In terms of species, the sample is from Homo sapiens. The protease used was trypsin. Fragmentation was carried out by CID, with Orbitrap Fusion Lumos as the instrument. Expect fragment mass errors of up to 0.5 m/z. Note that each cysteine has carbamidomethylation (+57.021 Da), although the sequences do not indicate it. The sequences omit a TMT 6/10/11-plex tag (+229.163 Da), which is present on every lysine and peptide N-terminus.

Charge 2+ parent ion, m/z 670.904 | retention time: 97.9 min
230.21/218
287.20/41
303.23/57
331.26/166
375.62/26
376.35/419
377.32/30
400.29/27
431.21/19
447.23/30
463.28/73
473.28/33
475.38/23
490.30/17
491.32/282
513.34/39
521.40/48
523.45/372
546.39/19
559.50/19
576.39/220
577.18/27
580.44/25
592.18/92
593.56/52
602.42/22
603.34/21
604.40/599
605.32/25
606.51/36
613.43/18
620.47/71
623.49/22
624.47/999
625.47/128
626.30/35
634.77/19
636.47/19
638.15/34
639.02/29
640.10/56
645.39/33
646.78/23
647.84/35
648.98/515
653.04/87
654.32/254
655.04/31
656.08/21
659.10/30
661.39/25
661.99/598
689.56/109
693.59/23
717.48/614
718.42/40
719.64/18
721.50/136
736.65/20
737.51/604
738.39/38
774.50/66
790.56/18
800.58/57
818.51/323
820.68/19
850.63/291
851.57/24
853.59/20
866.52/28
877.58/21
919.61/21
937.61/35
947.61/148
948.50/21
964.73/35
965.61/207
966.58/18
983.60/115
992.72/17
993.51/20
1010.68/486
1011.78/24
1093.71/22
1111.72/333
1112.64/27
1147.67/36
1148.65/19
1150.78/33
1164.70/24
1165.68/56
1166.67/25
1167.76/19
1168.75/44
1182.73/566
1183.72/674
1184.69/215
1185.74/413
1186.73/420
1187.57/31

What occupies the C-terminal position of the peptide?
That is lysine (K).

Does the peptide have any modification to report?
No, none to report.

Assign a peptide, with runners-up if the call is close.
TCLITFK [high]

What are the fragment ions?
a1 303.23
b1 331.26
y1 376.35
y1 13C 377.32
a2 463.28
b2-H2O 473.28
b2 491.32
y2 523.45
a3 576.39
b3 604.40
b3 13C 605.32
y3-H2O 606.51
y3 624.47
y3 13C 625.47
precursor-H2O++ 661.99
a4 689.56
b4 717.48
b4 13C 718.42
y4 737.51
y4 13C 738.39
b5-H2O 800.58
b5 818.51
y5 850.63
y5 13C 851.57
a6 937.61
b6-H2O 947.61
b6-H2O 13C 948.50
b6 965.61
b6 13C 966.58
y6 1010.68
y6 13C 1011.78

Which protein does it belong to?
Lysophosphatidylcholine acyltransferase 1 (LPCAT1, Q8NF37), residues 215 to 221.

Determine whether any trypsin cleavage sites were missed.
No, none.

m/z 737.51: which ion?
The signal at m/z 737.51 corresponds to y4, namely the last 4 residues (ITFK), charge 1+.